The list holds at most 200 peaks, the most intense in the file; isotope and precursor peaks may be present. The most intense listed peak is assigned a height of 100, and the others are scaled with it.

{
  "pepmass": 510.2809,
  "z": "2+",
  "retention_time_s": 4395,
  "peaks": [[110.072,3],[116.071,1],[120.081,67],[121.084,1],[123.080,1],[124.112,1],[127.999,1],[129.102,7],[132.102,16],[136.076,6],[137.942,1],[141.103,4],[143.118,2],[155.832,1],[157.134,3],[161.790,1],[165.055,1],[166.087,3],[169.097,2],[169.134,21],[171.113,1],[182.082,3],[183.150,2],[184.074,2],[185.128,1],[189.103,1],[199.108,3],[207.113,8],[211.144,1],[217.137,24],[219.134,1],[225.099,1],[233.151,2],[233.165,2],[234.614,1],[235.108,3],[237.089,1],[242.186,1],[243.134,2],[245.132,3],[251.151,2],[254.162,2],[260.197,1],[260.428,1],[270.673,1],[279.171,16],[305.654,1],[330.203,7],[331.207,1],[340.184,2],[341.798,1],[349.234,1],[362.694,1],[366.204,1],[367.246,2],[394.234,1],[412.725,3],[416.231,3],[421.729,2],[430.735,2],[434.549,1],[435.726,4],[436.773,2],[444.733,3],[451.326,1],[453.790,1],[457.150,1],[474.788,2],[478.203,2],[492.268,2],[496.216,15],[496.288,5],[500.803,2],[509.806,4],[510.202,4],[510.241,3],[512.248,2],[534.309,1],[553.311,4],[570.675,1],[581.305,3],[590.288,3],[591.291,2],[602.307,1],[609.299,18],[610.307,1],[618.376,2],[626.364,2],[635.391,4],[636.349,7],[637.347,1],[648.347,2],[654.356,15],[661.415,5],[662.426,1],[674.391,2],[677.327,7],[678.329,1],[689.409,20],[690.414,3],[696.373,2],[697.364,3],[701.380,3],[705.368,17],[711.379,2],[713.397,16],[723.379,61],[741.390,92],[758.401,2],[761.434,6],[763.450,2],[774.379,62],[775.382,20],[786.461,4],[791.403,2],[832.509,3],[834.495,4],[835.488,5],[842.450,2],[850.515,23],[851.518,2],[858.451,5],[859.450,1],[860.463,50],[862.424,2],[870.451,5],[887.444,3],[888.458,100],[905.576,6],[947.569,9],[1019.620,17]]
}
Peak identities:
* 132.102 = y1
* 279.171 = y2
* 366.204 = y3
* 254.162 = b2
* 367.246 = b3
* 496.288 = b4
* 553.311 = b5
* 654.356 = b6
* 741.390 = b7
* 888.458 = b8
* 444.733 = b8^2
* 349.234 = b3-H2O
* 636.349 = b6-H2O
* 723.379 = b7-H2O
* 870.451 = b8-H2O
* 435.726 = b8-H2O^2
* 626.364 = a6
* 713.397 = a7
* 860.463 = a8
* 183.150 = int PL-CO
* 207.113 = int SF-CO
* 211.144 = int PL
* 235.108 = int SF
* 243.134 = int LE
* 340.184 = int PLE
* 120.081 = immonium F
* 121.084 = immonium F isotope
* 637.347 = b6-H2O isotope
Interpretation: RPLEGTSFI (prob. 99%)
PTMs: none
Monoisotopic mass: 1018.5447 Da
Mass error: +2.5 ppm
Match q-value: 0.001
Source protein: Zyxin (ZYX, Q15942)
Residues the ladder does not order: R1-P2
Likely interfering peptide: APPRGPLPTL (2+, m/z 509.81): b2 169.097, y2 233.151, y3 330.203, b7 689.409, b8 786.461, y8 850.515, y9 947.569

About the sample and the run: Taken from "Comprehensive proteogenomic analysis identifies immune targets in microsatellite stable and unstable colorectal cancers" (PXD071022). The sample derives from Homo sapiens. The sample: material: primary tumor tissue (colon); clinical group: mucinous adenocarcinoma; extract: HLA class I peptides (W6/32 immunoprecipitation). Digestion: none; peptides measured without protease treatment. Mass spectrometer: Orbitrap Ascend.